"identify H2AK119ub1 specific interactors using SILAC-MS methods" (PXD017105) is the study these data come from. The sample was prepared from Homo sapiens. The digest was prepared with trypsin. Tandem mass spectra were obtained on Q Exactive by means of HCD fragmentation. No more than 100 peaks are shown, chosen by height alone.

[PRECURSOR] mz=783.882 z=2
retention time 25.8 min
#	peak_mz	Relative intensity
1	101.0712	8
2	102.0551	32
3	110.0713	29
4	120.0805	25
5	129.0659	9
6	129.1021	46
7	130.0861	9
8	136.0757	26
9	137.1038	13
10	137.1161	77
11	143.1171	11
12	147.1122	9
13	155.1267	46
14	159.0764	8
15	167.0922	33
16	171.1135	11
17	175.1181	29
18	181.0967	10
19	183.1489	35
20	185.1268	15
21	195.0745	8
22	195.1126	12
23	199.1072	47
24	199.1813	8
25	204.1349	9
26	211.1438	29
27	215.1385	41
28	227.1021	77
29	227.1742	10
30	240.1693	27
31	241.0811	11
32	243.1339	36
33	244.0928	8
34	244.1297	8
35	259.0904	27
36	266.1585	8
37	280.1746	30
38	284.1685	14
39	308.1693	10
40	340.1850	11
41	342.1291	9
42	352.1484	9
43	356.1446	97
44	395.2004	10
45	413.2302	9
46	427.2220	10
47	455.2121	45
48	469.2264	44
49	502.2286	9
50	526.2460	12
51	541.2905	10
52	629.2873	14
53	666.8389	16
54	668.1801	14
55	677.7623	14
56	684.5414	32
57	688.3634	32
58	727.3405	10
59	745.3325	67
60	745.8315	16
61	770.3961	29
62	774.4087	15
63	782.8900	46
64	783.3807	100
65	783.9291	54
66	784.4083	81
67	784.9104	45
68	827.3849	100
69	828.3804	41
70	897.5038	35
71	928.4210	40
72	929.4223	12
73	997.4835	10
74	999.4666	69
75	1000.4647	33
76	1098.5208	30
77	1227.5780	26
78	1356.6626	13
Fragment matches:
| m/z | ion |
|---|---|
| 155.1267 | y1 |
| 284.1685 | y2 |
| 629.2873 | y5 |
| 827.3849 | y7 |
| 928.4210 | y8 |
| 999.4666 | y9 |
| 1227.5780 | y11 |
| 727.3405 | y13++ |
| 211.1438 | b2 |
| 340.1850 | b3 |
| 469.2264 | b4 |
| 137.1161 | y1-H2O |
| 266.1585 | y2-H2O |
| 395.2004 | y3-H2O |
| 183.1489 | a2 |
| 356.1446 | internal PEE |
| 455.2121 | internal PEEV |
| 526.2460 | internal PEEVA |
| 102.0551 | immonium E |
| 929.4223 | y8 isotope |
| 1000.4647 | y9 isotope |
Peptide matches:
#1 LPEEVATPTTDEEK[Label:13C(6)15N(2)] (confidence 0.99)
Mods: a heavy SILAC label on K14; Calculated monoisotopic mass: 1565.7552 Da; Matched intensity: 35%; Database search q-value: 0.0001; Source protein: DNA-directed RNA polymerase I subunit RPA1 (POLR1A, O95602); Organism: Homo sapiens; Observed mass: 1565.749 Da; Residues the ladder does not order: P8-T9, T10-E12